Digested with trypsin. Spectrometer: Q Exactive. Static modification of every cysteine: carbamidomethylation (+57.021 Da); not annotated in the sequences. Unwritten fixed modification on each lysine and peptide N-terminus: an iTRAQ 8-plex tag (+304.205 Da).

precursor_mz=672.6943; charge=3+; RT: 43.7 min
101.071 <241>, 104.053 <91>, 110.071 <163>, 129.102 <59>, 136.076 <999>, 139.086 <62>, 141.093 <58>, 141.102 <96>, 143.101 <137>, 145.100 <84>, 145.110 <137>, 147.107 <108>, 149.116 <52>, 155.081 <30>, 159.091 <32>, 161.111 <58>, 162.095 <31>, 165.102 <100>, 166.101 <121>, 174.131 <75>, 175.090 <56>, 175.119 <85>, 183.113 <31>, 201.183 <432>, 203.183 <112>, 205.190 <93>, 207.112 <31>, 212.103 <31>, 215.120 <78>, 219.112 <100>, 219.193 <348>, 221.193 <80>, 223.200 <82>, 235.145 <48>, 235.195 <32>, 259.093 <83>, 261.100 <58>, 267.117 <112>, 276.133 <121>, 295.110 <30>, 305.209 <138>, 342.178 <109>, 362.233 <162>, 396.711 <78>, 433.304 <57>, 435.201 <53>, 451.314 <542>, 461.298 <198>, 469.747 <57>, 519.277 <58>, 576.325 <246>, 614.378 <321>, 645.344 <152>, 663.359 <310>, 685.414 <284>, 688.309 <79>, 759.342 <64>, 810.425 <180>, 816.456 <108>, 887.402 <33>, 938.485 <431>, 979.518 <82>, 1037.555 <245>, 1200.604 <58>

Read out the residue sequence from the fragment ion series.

Precursor neutral mass is 2015.061 Da (m/z 672.6943, charge state 3+).

y ions: C-terminus first, starting mass water plus a proton (19.018):
y1 451.314: +432.296 = K(+304.21)
y2 614.378: +163.064 = Y
y3 685.414: +71.036 = A
y4 816.456: +131.042 = M
y5 979.518: +163.062 = Y
Subtract the last y ion from the whole peptide (MH+): 1036.55 = a gap of unknown composition

b-ion series, N-terminus onward, starting at 1.007 (a proton):
b1 362.233: +361.226 = G with the terminal +304.21
b2 461.298: +99.065 = V
b3 576.325: +115.027 = possibly D
b4 663.359: +87.034 = S
b5 810.425: +147.066 = F
b6 938.485: +128.060 = Q
b7 1037.555: +99.070 = V
b8 1200.604: +163.049 = Y

From these steps alone: GV{115.027}SFQVYMAYK.

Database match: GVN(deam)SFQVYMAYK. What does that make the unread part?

115.027: N(deam), 115.027 by calculation
Its calculated mass is 2015.065 Da, and the precursor gives 2015.061.

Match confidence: confident
Fragment assignments:
* 101.071 = imm(Q)
* 104.053 = imm(M)
* 136.076 = imm(Y)
* 267.117 = internal YM-CO
* 276.133 = internal FQ
* 295.110 = internal YM
* 305.209 = whole tag
* 362.233 = b1
* 433.304 = a2
* 451.314 = y1
* 461.298 = b2
* 576.325 = b3
* 614.378 = y2
* 645.344 = b4-H2O
* 663.359 = b4
* 685.414 = y3
* 810.425 = b5
* 816.456 = y4
* 938.485 = b6
* 979.518 = y5
* 1037.555 = b7
* 1200.604 = b8